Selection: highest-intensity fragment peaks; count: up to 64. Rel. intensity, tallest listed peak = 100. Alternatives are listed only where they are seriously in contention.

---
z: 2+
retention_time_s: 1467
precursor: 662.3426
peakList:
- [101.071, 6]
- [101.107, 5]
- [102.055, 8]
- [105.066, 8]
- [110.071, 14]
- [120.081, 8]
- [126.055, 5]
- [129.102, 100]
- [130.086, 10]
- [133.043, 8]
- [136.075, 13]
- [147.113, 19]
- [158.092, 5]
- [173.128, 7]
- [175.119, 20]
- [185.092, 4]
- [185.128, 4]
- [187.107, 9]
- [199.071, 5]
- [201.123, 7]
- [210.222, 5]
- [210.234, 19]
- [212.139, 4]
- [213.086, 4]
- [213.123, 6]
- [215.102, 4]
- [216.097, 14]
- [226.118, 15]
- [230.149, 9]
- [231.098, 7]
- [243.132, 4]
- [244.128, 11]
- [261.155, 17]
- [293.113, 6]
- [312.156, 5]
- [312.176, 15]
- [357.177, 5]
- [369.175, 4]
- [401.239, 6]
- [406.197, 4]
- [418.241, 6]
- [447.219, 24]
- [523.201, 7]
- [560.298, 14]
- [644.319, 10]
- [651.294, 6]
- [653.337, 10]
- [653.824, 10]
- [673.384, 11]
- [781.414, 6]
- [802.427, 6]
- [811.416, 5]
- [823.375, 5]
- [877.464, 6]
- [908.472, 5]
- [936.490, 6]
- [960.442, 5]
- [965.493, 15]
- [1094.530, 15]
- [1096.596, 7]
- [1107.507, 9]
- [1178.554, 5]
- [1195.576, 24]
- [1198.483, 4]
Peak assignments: y1 at 147.11, y2 at 261.16, y4 at 447.22, y5 at 560.30, y6 at 673.38, y7 at 802.43, y8 at 965.49, y9 at 1094.53, y10 at 1195.58, b2 at 230.15, b5 at 651.29, b7 at 877.46, y1-H2O at 129.10, y1-NH3 at 130.09, y2-NH3 at 244.13, y10-NH3 at 1178.55, b2-H2O at 212.14, b2-NH3 at 213.12, a1 at 101.11, precursor-H2O²⁺ at 653.34, precursor-NH3²⁺ at 653.82, internal YEI at 406.20, internal TEYE at 523.20, imm(E) at 102.06, imm(Y) at 136.08
Candidate: KTEYEILGENK
Confidence: 99%
Molecular formula: C58H94N14O21
Calculated mass: 1322.6718 Da
Precursor error: -0.9 ppm
Explained intensity: 55%
Backbone bonds with an ion: 9 of 10
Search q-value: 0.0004
Measured neutral mass: 1322.671 Da
Cleavage: one end was not made by the enzyme
Residues the ladder does not order: G8-E9

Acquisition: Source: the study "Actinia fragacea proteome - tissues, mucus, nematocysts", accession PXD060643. Species: Actinia fragacea. Experimental condition: extract: SDT buffer protein extract, trypsin digest. Enzyme: trypsin. Mass spectrometer: Q Exactive HF.